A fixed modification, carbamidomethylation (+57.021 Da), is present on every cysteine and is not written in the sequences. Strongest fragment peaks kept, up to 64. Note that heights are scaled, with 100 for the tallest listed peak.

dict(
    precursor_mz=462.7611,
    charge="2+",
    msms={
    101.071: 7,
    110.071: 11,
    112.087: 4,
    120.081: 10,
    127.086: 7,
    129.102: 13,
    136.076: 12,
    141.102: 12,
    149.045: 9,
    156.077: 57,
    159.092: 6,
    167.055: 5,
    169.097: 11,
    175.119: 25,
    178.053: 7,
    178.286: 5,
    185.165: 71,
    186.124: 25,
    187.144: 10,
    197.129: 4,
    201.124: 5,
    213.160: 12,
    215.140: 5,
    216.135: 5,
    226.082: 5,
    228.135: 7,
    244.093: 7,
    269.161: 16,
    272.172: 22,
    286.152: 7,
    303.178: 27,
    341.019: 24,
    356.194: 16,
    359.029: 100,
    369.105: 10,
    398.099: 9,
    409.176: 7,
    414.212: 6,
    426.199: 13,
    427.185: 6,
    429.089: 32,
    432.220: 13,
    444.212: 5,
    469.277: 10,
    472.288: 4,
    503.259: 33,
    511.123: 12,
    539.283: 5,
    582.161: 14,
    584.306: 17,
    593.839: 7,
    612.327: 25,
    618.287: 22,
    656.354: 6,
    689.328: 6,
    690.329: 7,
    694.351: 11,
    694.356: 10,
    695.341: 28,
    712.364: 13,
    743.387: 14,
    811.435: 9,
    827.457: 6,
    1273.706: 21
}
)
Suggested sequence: IVQDLSLH
Probability correct: 99%
Lower-ranked matches: -
Modified residues: none
Theoretical neutral mass: 923.5076 Da
Precursor mass error: +0.0 ppm
Share of listed intensity explained: 30%
Bond coverage: 7 of 7
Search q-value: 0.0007
Protein: Replication factor C subunit 1 (Rfc1, P35601)
Taxon: Mus musculus
Observed mass: 923.508 Da
Assigned peaks:
m/z 101.071: imm Q
m/z 110.071: imm H
m/z 156.077: y1
m/z 185.165: a2
m/z 213.160: b2
m/z 269.161: y2
m/z 356.194: y3
m/z 444.212: internal QDLS
m/z 469.277: y4
m/z 584.306: y5
m/z 694.351: y6-H2O
m/z 695.341: y6-NH3
m/z 712.364: y6
m/z 811.435: y7

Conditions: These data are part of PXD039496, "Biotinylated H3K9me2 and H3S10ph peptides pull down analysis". The biological material was derived from Mus musculus. Mouse spermatogonial stem cells were differentiated in vitro for 48 h by co-culture with testicular somatic cells, and lysates were used for pull-down with biotinylated histone H3 peptides. Unmodified H3, H3K9me2 and H3S10ph peptide baits (three replicates each) were compared to identify modification-specific binding proteins. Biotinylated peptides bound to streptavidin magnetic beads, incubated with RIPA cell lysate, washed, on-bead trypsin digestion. Proteolytic enzyme: trypsin. Which instrument? Orbitrap Fusion Lumos. Processing: isotope clusters collapsed and converted to charge 1; other peaks left as measured.